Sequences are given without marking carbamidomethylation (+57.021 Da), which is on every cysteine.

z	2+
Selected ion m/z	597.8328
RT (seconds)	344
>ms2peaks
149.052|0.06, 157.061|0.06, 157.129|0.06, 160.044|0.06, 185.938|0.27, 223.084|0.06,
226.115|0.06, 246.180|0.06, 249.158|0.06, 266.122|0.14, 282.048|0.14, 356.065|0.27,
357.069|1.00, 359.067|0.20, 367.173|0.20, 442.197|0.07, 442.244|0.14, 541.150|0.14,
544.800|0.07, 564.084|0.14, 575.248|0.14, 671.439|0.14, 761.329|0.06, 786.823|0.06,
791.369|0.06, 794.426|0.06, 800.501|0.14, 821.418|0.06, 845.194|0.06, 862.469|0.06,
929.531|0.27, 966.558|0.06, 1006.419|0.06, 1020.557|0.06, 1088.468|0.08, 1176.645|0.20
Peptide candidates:
- AGHEELIAAKR, probability 90%
Modified residues: none
Theoretical neutral mass: 1193.6517 Da
Explained intensity: 14%
Backbone bonds with an ion: 4 of 10
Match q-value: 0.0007
Precursor neutral mass: 1193.651 Da
Labelled peaks:
800.501  y7
929.531  y8 +E
266.122  b3 +AGH
821.418  b8
1020.557  b10 +AK

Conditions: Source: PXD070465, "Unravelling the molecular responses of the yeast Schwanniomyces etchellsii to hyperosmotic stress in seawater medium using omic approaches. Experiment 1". Proteins were subjected to digestion with trypsin. Measurements were performed with TripleTOF 6600+ as the instrument.